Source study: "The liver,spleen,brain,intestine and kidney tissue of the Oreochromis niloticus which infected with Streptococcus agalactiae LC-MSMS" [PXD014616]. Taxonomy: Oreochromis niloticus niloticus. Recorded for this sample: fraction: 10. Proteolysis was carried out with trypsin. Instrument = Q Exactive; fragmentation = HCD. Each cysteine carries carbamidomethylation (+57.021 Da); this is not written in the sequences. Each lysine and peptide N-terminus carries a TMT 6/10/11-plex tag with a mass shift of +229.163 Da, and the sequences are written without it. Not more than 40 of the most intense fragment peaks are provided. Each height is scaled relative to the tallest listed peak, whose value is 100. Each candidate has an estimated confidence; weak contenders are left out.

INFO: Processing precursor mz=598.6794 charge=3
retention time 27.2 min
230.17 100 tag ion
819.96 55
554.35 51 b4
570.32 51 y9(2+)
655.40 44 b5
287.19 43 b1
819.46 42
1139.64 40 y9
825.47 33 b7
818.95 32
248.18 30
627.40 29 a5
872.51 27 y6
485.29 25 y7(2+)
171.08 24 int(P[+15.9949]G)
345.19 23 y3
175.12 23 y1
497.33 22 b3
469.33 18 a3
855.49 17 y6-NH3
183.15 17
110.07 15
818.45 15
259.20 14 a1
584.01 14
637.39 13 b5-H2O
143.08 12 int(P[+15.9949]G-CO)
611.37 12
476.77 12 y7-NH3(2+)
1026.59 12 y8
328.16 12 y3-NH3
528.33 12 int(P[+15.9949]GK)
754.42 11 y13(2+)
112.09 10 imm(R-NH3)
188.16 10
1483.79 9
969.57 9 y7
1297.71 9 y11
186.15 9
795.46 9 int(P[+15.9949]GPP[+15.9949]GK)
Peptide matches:
1) GPLGTP[+15.9949]GPP[+15.9949]GKP[+15.9949]GR (0.75)